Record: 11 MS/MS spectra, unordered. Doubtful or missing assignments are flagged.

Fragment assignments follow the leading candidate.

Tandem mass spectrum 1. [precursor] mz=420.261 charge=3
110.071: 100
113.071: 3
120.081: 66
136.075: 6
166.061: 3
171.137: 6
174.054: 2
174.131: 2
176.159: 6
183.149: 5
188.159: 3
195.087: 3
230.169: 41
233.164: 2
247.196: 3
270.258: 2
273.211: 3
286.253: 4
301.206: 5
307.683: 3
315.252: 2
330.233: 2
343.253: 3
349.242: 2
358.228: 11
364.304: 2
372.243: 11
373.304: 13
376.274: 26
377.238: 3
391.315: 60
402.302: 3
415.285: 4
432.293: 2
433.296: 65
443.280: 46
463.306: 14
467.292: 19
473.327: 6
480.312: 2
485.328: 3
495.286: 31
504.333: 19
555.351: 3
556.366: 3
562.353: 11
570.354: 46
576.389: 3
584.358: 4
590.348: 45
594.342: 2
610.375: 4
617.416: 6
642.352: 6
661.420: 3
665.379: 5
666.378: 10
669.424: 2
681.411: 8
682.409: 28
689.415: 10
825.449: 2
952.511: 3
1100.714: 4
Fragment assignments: y(1) +K[+229.1629] (376.274) | y(2) +G (433.296) | y(3) +H (570.354) | y(4) +V (669.424) | b(1) +[+229.1629]-A (301.206) | b(2) +A (372.243) | b(3) +A (443.280) | b(4) +F (590.348) | b(5) +V (689.415) | a(1) (273.211) | a(3) (415.285) | a(4) (562.353) | a(5) (661.420) | int HG (195.087) | imm(H) (110.071) | imm(F) (120.081) | whole tag (230.169)
What it could be:
- [+229.1629]-AAAFVHGK[+229.1629] - fairly confident

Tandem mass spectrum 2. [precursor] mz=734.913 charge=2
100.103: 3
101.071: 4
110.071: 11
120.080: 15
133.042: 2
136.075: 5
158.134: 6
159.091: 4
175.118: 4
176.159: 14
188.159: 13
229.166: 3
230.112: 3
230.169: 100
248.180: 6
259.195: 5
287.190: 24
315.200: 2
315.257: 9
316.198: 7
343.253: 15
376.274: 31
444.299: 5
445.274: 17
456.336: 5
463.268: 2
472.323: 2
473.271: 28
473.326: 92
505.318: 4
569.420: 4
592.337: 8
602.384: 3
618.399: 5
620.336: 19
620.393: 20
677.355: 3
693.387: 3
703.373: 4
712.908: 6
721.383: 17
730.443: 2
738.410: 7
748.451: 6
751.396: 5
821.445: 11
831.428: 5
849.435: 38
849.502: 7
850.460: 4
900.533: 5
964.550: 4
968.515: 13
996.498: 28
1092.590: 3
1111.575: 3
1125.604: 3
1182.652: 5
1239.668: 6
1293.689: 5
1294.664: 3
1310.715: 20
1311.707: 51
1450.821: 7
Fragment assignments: y(1) +K[+229.1629] (376.274) | y(2) +P (473.326) | y(3) +F (620.393) | y(4) +Q (748.451) | y(5) +T (849.502) | y(7) +WF (1182.652) | b(1) +[+229.1629]-G (287.190) | b(2) +W (473.271) | b(3) +F (620.336) | b(4) +T (721.383) | b(5) +Q (849.435) | y(3)-H2O (602.384) | y(4)-H2O (730.443) | b(4)-H2O (703.373) | b(5)-H2O (831.428) | a(1) (259.195) | a(2) (445.274) | a(3) (592.337) | a(4) (693.387) | a(5) (821.445) | int TQ (230.112) | imm(Q) (101.071) | imm(F) (120.080) | imm(W) (159.091) | whole tag (230.169)
What it could be:
- [+229.1629]-GWFTQFPK[+229.1629] - fairly confident

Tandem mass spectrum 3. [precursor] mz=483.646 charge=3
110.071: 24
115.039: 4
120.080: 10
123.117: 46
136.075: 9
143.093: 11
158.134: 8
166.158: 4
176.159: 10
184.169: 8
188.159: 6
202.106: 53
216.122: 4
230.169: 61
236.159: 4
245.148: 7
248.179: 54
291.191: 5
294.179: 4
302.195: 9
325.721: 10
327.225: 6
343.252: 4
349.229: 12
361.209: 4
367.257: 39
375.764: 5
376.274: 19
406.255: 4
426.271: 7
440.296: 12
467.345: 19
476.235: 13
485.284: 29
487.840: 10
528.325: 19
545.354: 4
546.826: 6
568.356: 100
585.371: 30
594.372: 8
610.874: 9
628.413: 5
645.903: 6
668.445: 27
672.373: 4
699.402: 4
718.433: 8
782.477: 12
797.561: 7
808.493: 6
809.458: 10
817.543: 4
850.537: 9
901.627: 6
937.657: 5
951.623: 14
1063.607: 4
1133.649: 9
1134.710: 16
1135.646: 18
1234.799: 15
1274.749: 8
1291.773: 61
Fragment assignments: nothing assigned
What it could be: unidentified

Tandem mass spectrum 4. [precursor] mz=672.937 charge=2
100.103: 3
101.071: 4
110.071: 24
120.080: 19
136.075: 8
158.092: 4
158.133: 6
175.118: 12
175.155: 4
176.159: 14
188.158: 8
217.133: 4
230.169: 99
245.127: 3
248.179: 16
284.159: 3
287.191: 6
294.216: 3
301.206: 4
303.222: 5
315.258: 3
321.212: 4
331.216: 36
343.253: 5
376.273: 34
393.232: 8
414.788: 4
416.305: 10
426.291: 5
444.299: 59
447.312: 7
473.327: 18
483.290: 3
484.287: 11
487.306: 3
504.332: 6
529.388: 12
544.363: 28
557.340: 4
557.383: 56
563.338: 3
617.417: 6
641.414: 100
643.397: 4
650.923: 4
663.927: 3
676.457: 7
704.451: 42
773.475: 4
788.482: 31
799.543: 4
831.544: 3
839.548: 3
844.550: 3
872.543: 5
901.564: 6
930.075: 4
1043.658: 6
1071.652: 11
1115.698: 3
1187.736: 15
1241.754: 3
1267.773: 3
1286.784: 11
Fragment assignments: y(1) +K[+229.1629] (376.273) | y(2) +A (447.312) | y(3) +P (544.363) | y(4) +P (641.414) | y(4)++ (321.212) | y(5) +F (788.482) | y(6) +I (901.564) | b(1) +[+229.1629]-T (331.216) | b(2) +L (444.299) | b(3) +I (557.383) | b(4) +F (704.451) | b(2)-H2O (426.291) | a(1) (303.222) | a(2) (416.305) | a(3) (529.388) | a(4) (676.457) | precursor-H2O++ (663.927) | int FP-CO (217.133) | int FP (245.127) | imm(F) (120.080) | whole tag (230.169)
What it could be:
- [+229.1629]-TLIFPPAK[+229.1629] - confident

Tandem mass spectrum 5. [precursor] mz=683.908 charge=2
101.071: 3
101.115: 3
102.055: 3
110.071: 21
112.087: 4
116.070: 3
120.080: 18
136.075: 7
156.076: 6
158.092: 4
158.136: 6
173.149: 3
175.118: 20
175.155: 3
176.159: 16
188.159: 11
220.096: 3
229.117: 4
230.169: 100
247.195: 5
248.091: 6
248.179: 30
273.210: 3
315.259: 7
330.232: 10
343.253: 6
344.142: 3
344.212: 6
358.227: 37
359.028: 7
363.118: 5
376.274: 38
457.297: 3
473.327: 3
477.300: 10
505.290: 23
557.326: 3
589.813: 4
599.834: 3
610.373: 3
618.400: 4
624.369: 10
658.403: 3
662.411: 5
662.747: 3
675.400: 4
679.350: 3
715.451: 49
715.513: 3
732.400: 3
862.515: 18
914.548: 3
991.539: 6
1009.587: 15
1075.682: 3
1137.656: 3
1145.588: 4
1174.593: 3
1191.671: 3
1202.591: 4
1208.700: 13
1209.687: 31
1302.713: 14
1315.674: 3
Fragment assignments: y(1) +K[+229.1629] (376.274) | y(3) +LE (618.400) | y(4) +P (715.451) | y(6) +FF (1009.587) | b(1) +[+229.1629]-Q (358.227) | b(2) +F (505.290) | b(6) (991.539) | a(1) (330.232) | a(2) (477.300) | a(3) (624.369) | precursor-NH3++ (675.400) | imm(Q) (101.071) | imm(E) (102.055) | imm(F) (120.080) | whole tag (230.169)
What it could be:
- [+229.1629]-QFFPLEK[+229.1629] - fairly confident

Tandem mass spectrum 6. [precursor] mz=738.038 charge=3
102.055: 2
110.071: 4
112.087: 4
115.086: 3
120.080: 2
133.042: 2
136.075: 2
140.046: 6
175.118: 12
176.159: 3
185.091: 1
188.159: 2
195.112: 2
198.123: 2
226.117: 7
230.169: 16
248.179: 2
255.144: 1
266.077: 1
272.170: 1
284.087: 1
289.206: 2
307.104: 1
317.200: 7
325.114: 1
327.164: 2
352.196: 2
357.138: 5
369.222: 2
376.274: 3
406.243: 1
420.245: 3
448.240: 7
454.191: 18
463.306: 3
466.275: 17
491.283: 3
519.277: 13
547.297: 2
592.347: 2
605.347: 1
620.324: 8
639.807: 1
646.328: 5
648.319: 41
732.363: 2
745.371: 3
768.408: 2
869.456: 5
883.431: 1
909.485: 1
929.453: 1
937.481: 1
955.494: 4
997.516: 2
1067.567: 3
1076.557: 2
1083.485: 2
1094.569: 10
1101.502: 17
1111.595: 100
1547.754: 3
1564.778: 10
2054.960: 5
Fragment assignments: y(1) +R (175.118) | y(2) +P (272.170) | y(3) +P (369.222) | y(4) +P (466.275) | y(9) (1111.595) | y(14) (1564.778) | b(1) +[+229.1629]-S (317.200) | b(2) +M (448.240) | b(3) +A (519.277) | b(4) +E (648.319) | b(5) +P (745.371) | b(7) +PS (929.453) | b(9) +GD (1101.502) | y(2)-NH3 (255.144) | y(3)-NH3 (352.196) | y(5)-NH3 (605.347) | y(6)-NH3 (768.408) | y(7)-NH3 (869.456) | y(8)-NH3 (997.516) | y(9)-NH3 (1094.569) | y(9)-H2O++ (547.297) | y(14)-NH3 (1547.754) | b(9)-H2O (1083.485) | a(1) (289.206) | a(2) (420.245) | a(3) (491.283) | a(4) (620.324) | precursor-NH3+++ (732.363) | int PS (185.091) | int PP (195.112) | int PQ-CO (198.123) | int PQ (226.117) | int PQT (327.164) | int PSGD (357.138) | int PPSGD (454.191) | int PQTYR (646.328) | imm(E) (102.055) | imm(R-NH3) (112.087) | imm(Y) (136.075) | whole tag (230.169)
What it could be:
- [+229.1629]-SMAEPPSGDPQTYRPPPR - confident

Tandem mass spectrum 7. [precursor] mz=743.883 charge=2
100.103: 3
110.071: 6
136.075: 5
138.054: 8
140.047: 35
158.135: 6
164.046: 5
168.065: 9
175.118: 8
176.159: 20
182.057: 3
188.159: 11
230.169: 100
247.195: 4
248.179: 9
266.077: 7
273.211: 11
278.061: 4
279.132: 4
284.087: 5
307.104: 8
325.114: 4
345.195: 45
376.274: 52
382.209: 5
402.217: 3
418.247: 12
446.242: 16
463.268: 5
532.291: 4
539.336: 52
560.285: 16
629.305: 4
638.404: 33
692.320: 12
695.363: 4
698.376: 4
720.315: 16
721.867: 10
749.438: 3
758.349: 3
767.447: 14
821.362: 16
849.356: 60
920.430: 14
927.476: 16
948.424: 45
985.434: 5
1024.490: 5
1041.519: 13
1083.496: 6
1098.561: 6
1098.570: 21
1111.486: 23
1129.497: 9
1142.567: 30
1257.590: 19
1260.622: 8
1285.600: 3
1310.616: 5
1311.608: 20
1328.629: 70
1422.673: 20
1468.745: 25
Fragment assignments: nothing assigned
What it could be: unassigned

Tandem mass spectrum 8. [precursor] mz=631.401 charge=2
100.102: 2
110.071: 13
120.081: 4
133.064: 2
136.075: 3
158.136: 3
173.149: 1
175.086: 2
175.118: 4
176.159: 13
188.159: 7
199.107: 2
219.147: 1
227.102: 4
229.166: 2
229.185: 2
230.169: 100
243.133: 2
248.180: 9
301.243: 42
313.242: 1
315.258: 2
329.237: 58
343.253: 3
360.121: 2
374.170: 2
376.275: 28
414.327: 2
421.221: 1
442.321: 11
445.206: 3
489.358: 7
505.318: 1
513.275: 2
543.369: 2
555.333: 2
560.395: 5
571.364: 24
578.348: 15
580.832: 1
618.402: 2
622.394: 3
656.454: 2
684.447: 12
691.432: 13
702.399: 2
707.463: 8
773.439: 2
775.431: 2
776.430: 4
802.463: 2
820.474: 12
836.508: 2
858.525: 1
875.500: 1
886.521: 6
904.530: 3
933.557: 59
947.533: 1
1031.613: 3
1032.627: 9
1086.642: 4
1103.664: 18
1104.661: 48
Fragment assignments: y(1) +K[+229.1629] (376.275) | y(2) +L (489.358) | y(3) +A (560.395) | y(4) +F (707.463) | y(5) +E (836.508) | y(6) +P (933.557) | b(1) +[+229.1629]-V (329.237) | b(3) +PE (555.333) | b(4) +F (702.399) | b(5) +A (773.439) | b(6) +L (886.521) | y(3)-NH3 (543.369) | a(1) (301.243) | a(6) (858.525) | precursor-H2O++ (622.394) | int PEF (374.170) | int PEFA (445.206) | imm(F) (120.081) | whole tag (230.169)
What it could be:
- [+229.1629]-VPEFALK[+229.1629] - fairly confident

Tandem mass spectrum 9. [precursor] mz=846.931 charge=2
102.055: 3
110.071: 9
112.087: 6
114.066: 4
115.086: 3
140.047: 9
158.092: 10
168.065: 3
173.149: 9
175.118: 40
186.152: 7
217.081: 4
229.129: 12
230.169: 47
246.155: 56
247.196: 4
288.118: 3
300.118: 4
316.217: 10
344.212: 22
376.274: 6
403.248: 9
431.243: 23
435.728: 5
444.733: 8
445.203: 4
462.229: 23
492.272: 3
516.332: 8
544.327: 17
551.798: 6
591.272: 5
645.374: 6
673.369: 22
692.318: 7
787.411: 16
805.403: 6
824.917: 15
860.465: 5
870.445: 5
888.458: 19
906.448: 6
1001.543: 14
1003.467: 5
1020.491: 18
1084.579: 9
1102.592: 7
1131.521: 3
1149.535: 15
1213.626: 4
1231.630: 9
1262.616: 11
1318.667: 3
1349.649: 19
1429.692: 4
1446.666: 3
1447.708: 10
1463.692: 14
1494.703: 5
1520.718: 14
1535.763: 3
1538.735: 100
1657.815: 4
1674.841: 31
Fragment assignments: nothing assigned
What it could be: no peptide assigned

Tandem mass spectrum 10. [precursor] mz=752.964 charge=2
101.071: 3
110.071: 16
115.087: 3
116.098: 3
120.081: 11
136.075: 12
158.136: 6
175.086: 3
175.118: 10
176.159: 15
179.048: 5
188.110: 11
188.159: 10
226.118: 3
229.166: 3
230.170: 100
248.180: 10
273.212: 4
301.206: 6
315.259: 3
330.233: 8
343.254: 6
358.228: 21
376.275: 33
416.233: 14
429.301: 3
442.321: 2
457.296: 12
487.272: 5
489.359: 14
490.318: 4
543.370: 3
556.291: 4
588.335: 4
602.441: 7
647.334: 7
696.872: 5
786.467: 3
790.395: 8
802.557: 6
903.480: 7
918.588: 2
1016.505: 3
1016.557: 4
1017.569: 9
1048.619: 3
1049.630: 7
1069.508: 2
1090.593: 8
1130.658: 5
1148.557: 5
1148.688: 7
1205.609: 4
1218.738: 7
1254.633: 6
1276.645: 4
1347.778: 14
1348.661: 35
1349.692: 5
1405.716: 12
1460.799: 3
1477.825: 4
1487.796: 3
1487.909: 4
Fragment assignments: y(1) +K[+229.1629] (376.275) | y(2) +L (489.359) | y(3) +I (602.441) | y(5) +SL (802.557) | y(7) +MD (1048.619) | b(1) +[+229.1629]-Q (358.228) | b(2) +V (457.296) | b(3) +M (588.335) | b(5) +DS (790.395) | b(6) +L (903.480) | b(7) +I (1016.557) | y(8)-NH3 (1130.658) | a(1) (330.233) | a(2) (429.301) | imm(Q) (101.071) | whole tag (230.170)
What it could be:
- [+229.1629]-QVMDSLILK[+229.1629] - fairly confident

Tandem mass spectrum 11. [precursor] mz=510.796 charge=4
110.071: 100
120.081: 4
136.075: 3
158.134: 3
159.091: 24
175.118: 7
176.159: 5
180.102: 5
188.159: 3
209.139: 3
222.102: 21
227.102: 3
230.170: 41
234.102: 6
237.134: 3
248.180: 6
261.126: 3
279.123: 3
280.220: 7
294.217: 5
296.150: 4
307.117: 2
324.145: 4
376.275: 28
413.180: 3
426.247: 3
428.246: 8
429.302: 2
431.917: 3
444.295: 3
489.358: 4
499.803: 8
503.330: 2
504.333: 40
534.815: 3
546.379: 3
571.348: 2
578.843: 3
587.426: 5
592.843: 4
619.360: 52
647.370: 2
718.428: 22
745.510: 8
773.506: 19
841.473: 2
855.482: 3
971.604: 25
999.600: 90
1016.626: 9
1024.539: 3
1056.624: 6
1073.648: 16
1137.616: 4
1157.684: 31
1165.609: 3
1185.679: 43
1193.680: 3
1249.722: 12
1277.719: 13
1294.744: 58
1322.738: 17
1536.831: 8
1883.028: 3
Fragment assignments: nothing assigned
What it could be: no confident match

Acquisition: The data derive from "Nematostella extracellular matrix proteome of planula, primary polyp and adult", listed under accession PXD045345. This one is from Nematostella vectensis. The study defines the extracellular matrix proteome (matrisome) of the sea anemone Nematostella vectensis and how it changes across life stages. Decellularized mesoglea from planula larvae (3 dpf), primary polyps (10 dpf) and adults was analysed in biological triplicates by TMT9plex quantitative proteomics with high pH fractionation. The sample was digested using trypsin. MS instrument: Q Exactive.